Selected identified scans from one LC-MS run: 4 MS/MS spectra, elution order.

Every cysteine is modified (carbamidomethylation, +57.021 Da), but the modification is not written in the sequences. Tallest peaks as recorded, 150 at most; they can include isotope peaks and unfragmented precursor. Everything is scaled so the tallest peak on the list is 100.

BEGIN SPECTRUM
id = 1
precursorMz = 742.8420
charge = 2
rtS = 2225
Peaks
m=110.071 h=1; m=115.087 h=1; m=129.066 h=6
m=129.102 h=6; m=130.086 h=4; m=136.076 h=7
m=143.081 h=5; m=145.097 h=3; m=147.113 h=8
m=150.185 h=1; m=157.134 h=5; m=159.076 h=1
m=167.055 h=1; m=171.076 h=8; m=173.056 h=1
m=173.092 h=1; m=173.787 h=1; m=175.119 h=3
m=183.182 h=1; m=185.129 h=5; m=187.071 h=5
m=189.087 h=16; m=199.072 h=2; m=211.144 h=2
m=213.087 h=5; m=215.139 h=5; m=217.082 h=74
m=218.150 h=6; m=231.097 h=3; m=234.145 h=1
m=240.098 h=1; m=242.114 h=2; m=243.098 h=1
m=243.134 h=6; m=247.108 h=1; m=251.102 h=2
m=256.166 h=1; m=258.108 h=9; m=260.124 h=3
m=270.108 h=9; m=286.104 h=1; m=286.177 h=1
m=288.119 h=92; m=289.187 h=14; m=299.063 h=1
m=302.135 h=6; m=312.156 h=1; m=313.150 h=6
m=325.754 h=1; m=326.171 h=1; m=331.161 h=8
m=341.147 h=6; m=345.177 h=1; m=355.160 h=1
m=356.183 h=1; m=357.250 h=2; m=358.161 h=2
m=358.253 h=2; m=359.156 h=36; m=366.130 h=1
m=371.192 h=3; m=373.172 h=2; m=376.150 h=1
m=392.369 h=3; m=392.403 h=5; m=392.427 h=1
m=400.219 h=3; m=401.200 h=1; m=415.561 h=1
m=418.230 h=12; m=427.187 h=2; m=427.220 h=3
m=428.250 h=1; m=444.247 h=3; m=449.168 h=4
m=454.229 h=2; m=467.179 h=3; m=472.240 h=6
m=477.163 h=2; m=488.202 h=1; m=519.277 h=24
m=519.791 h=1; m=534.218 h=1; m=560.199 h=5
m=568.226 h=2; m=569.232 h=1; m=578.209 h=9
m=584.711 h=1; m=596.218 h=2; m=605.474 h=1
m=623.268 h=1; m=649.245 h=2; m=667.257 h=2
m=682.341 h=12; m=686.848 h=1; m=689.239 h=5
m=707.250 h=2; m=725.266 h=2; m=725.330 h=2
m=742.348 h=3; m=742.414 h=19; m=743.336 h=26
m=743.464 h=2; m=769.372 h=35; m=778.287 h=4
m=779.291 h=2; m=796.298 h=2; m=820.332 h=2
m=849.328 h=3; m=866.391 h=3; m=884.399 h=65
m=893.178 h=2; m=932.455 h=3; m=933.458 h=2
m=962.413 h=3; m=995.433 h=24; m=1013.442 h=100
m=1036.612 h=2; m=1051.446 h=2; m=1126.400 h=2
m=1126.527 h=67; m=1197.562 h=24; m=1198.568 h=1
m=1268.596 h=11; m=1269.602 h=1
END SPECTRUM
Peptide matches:
  TDAALEDSYTEAAK, 0.99
Mods: none
Formula: C62H97N15O27
Matched intensity: 79%
Bond coverage: 12 of 13
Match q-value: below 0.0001
Residues whose order the peaks leave open: T1-D2
Assignments: 115.087 = int. AA-CO | 129.102 = y1-H2O | 130.086 = y1-NH3 | 136.076 = immonium Y | 143.081 = int. AA | 147.113 = y1 | 157.134 = int. AL-CO | 159.076 = int. DA-CO | 185.129 = int. AL | 187.071 = int. DA | 189.087 = a2 | 199.072 = b2-H2O | 213.087 = int. TE-H2O | 215.139 = int. LE-CO | 217.082 = b2 | 218.150 = y2 | 231.097 = int. TE | 243.134 = int. LE | 251.102 = int. SY | 256.166 = int. AAL | 258.108 = int. DAA | 260.124 = a3 | 270.108 = b3-H2O | 288.119 = b3 | 289.187 = y3 | 302.135 = int. TEA | 331.161 = a4 | 341.147 = b4-H2O | 358.161 = int. LED | 359.156 = b4 | 366.130 = int. DSY | 371.192 = int. DAAL | 373.172 = int. TEAA | 400.219 = y4-H2O | 401.200 = y4-NH3 | 418.230 = y4 | 444.247 = a5 | 454.229 = b5-H2O | 467.179 = int. DSYT | 472.240 = b5 | 519.277 = y5 | 682.341 = y6 | 769.372 = y7 | 866.391 = y8-H2O | 884.399 = y8 | 995.433 = y9-H2O | 1013.442 = y9 | 1126.527 = y10 | 1197.562 = y11 | 1198.568 = y11 isotope | 1268.596 = y12 | 1269.602 = y12 isotope

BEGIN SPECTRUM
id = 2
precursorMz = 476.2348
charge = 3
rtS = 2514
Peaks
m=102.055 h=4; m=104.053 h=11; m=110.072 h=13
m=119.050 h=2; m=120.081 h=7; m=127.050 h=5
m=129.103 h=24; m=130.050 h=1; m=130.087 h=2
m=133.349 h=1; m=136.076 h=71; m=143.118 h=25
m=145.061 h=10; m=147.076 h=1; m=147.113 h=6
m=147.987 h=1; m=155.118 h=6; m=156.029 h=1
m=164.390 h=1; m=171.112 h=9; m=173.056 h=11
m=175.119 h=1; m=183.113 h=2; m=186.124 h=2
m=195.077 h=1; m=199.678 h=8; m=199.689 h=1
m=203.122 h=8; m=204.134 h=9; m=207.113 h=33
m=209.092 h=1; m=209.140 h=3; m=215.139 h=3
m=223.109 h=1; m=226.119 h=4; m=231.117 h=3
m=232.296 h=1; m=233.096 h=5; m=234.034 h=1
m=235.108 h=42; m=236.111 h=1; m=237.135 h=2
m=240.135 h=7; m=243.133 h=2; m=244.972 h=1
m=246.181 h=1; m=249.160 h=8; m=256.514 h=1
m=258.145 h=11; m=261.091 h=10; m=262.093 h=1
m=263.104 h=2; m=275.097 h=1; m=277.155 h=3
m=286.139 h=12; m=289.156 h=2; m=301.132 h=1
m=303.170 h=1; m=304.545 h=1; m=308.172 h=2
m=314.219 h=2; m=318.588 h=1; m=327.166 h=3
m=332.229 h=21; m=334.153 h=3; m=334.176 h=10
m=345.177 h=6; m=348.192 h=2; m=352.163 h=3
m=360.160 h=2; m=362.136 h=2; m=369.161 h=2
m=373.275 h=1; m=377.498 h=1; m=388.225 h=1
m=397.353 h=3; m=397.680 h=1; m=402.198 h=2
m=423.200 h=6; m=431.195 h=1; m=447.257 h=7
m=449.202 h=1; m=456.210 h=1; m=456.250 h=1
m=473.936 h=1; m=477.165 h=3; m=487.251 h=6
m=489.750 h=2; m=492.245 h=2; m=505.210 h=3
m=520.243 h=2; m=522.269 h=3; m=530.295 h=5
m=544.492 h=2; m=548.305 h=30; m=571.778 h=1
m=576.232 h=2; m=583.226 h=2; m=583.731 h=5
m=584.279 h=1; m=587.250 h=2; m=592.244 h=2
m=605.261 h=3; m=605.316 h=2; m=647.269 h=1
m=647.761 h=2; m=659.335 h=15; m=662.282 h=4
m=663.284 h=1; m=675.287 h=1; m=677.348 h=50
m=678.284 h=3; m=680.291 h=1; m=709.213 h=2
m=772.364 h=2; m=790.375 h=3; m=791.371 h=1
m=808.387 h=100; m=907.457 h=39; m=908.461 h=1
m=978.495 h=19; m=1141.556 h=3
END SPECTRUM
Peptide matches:
  DGLYAVMETDKGK, 0.99
Mods: none
Formula: C61H99N15O22S
Matched intensity: 80%
Bond coverage: 11 of 12
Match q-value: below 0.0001
Residues whose order the peaks leave open: D1-G2
Assignments: 102.055 = immonium E | 104.053 = immonium M | 129.103 = y1-H2O | 130.087 = y1-NH3 | 136.076 = immonium Y | 143.118 = int. GL-CO | 145.061 = a2 | 147.113 = y1 | 171.112 = int. GL | 173.056 = b2 | 186.124 = y2-H2O | 203.122 = int. VM-CO | 204.134 = y2 | 207.113 = int. YA-CO | 231.117 = int. VM | 233.096 = int. ME-CO | 235.108 = int. YA | 236.111 = int. YA isotope | 249.160 = int. LY-CO | 258.145 = a3 | 261.091 = int. ME | 262.093 = int. ME isotope | 277.155 = int. LY | 286.139 = b3 | 314.219 = y3-H2O | 327.166 = int. TDK-H2O | 332.229 = y3 | 334.176 = int. GLY | 345.177 = int. TDK | 348.192 = int. LYA | 360.160 = int. VME | 362.136 = int. MET | 402.198 = int. TDKG | 431.195 = b4-H2O | 447.257 = y4 | 449.202 = b4 | 477.165 = int. METD | 489.750 = y9++ | 492.245 = a5 | 520.243 = b5 | 530.295 = y5-H2O | 548.305 = y5 | 659.335 = y6-H2O | 677.348 = y6 | 790.375 = y7-H2O | 808.387 = y7 | 907.457 = y8 | 908.461 = y8 isotope | 978.495 = y9 | 1141.556 = y10

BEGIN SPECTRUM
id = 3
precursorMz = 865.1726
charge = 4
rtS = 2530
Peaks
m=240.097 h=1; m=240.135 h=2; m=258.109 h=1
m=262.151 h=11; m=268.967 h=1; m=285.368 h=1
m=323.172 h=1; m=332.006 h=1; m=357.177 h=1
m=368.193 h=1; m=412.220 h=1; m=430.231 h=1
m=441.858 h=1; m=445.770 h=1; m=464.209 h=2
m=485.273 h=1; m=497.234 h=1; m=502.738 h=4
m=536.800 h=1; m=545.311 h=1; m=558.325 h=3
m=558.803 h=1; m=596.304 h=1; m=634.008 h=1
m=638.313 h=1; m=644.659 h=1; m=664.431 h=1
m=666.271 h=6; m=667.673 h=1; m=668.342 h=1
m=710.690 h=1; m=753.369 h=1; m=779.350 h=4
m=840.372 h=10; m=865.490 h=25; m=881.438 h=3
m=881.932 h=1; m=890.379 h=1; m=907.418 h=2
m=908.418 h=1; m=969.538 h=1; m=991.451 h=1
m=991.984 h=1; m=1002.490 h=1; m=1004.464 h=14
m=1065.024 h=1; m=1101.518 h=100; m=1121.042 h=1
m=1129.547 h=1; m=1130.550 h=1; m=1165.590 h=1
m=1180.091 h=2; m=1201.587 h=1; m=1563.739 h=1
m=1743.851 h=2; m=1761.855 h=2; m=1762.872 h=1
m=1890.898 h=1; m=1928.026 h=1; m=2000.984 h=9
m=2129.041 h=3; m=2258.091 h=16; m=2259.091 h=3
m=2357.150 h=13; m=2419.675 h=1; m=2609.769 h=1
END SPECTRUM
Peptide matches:
  KATEKPNSLFSDEDKAPAAQEVPPQLSDSDSR, 0.90
Mods: none
Formula: C146H233N41O56
Matched intensity: 80%
Bond coverage: 15 of 31
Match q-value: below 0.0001
Residues whose order the peaks leave open: K1-E4, P6-L9, S11-A16, P17-A19, S27-D28, S29-D30, S31-R32
Assignments: 240.097 = int. QE-H2O | 240.135 = int. APA | 258.109 = int. QE | 262.151 = y2 | 323.172 = int. PPQ | 357.177 = int. QEV | 368.193 = int. PAAQ | 412.220 = b4-H2O | 430.231 = b4 | 464.209 = y4 | 485.273 = b9++ | 497.234 = int. PAAQE | 502.738 = y9++ | 558.325 = b5 | 558.803 = b10++ | 596.304 = int. PAAQEV | 638.313 = int. PPQLSD | 666.271 = y6 | 667.673 = b19+++ | 753.369 = b21+++ | 779.350 = y7 | 881.438 = b16++ | 890.379 = y8-NH3 | 907.418 = y8 | 908.418 = y8 isotope | 969.538 = b9 | 991.984 = b19-H2O++ | 1004.464 = y9 | 1065.024 = b20++ | 1101.518 = y10 | 1121.042 = b21-NH3++ | 1129.547 = b21++ | 1743.851 = b16-H2O | 1761.855 = b16 | 1762.872 = b16 isotope | 2000.984 = b19 | 2129.041 = b20 | 2258.091 = b21 | 2259.091 = b21 isotope | 2357.150 = b22

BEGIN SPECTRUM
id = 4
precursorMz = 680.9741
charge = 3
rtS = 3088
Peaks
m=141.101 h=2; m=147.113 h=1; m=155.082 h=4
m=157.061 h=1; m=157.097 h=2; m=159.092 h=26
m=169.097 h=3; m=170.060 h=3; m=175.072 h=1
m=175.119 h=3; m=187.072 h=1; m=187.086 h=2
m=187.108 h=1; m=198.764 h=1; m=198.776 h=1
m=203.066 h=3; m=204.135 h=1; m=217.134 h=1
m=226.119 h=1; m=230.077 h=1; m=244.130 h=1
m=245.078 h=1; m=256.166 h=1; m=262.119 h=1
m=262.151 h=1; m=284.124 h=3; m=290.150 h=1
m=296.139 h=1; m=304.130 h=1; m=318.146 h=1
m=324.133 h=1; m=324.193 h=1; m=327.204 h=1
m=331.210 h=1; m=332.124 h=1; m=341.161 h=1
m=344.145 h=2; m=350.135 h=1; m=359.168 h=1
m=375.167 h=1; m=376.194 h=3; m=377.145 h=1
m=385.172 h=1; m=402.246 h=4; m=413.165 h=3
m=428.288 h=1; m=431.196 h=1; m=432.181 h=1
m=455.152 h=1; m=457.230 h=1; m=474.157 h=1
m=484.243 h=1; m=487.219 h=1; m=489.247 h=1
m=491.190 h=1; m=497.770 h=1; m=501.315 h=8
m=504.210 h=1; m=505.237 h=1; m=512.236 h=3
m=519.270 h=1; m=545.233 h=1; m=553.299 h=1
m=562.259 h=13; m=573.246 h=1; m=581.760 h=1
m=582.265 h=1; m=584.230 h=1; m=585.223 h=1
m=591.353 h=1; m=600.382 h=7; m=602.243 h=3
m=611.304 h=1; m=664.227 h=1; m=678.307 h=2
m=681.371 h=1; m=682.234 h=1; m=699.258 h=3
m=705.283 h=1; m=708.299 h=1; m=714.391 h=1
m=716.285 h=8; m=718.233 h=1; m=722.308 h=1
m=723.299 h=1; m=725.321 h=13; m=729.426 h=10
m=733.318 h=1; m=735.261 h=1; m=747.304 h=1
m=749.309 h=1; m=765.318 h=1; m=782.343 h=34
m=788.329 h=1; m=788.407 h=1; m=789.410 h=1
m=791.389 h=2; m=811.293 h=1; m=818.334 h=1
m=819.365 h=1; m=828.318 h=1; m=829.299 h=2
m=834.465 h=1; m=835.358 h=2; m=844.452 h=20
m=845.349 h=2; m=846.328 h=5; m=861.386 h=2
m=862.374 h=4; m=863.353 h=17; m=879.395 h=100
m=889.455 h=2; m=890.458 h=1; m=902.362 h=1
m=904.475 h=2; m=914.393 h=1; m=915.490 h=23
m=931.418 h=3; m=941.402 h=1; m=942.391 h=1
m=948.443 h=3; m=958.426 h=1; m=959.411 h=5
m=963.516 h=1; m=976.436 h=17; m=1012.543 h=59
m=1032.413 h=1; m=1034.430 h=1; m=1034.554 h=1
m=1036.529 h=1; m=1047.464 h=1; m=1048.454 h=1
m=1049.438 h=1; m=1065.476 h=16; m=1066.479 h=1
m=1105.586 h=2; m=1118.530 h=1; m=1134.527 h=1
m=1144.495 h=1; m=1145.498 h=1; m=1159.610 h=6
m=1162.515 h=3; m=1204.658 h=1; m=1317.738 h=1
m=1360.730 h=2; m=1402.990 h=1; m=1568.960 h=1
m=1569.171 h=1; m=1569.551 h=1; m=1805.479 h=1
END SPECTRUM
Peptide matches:
  KDENDNFIWPGYGENSR, 0.99
Mods: none
Formula: C89H125N25O31
Matched intensity: 57%
Bond coverage: 14 of 16
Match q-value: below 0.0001
Residues whose order the peaks leave open: K1-D2, E3-N4
Assignments: 155.082 = int. PG | 159.092 = immonium W | 175.119 = y1 | 187.072 = int. GE | 226.119 = b2-H2O | 230.077 = int. ND | 244.130 = b2 | 245.078 = int. DE | 262.119 = int. NF | 262.151 = y2 | 318.146 = int. PGY | 341.161 = int. WPG | 350.135 = b6-NH3++ | 359.168 = y3-NH3 | 375.167 = int. PGYG | 376.194 = y3 | 377.145 = int. DNF | 431.196 = y8-H2O++ | 432.181 = b7++ | 487.219 = b4 | 491.190 = int. NDNF | 504.210 = int. PGYGE | 505.237 = y4 | 545.233 = y5-NH3 | 562.259 = y5 | 573.246 = b9-NH3++ | 581.760 = b9++ | 584.230 = b5-H2O | 602.243 = b5 | 699.258 = b6-NH3 | 708.299 = y6-NH3 | 716.285 = b6 | 725.321 = y6 | 765.318 = y7-NH3 | 782.343 = y7 | 835.358 = a7 | 845.349 = b7-H2O | 846.328 = b7-NH3 | 861.386 = y8-H2O | 862.374 = y8-NH3 | 863.353 = b7 | 879.395 = y8 | 948.443 = a8 | 958.426 = b8-H2O | 959.411 = b8-NH3 | 976.436 = b8 | 1047.464 = y9-H2O | 1048.454 = y9-NH3 | 1065.476 = y9 | 1066.479 = y9 isotope | 1134.527 = a9 | 1162.515 = b9

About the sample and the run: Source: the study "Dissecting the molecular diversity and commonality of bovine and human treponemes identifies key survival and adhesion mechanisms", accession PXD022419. Proteins were subjected to digestion with trypsin. Spectra were acquired on Q Exactive.